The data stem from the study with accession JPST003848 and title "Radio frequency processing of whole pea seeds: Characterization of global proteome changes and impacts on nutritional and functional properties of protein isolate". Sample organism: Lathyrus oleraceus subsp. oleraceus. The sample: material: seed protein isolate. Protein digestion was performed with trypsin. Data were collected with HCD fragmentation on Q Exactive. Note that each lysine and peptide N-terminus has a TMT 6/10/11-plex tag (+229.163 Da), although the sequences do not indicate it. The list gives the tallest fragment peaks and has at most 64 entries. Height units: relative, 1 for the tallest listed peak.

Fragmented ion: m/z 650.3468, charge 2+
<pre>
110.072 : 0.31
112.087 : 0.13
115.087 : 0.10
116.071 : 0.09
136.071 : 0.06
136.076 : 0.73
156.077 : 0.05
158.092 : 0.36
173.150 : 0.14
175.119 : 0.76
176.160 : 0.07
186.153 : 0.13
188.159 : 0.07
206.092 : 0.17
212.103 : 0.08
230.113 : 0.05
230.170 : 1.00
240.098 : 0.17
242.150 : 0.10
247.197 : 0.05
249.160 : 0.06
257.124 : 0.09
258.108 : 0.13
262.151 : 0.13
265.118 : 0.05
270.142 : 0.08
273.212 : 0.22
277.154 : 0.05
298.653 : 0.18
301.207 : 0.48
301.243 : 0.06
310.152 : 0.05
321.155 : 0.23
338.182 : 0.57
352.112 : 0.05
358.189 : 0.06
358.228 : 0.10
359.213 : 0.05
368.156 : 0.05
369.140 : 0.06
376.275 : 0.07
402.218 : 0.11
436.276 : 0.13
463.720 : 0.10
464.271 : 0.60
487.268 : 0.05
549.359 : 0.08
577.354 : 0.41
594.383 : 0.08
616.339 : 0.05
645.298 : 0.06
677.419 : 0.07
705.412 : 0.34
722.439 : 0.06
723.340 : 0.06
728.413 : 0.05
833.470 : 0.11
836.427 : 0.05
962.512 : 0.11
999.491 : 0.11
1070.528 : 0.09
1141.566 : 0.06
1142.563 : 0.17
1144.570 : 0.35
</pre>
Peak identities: {"y1 +R": 175.119, "y2 +Y": 338.182, "y5 +QQE": 723.340, "y6 +L": 836.427, "y7 +Y": 999.491, "b1 +A": 301.207, "b2 +Y": 464.271, "b3 +L": 577.354, "b4 +Q": 705.412, "b5 +Q": 833.470, "b6 +E": 962.512, "y1-NH3": 158.092, "y2-NH3": 321.155, "a1": 273.212, "a2": 436.276, "a3": 549.359, "a4": 677.419, "QE-CO internal": 230.113, "QE-H2O internal": 240.098, "LQ internal": 242.150, "YL-CO internal": 249.160, "QQ internal": 257.124, "QE internal": 258.108, "YL internal": 277.154, "immonium R-NH3": 112.087, "immonium Y": 136.076, "tag ion": 230.170}
Suggested sequence: AYLQQEYR
Estimated probability: 0.99
Modified residues: only the fixed ones; Calculated mass: 1298.6822 Da; Precursor mass error: -2.4 ppm; Intensity explained: 67%; Cleavages seen: 7 of 7; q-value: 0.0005; Protein: Annexin (KIW84_070014, A0A9D4VGM5); Protein's organism: Pisum sativum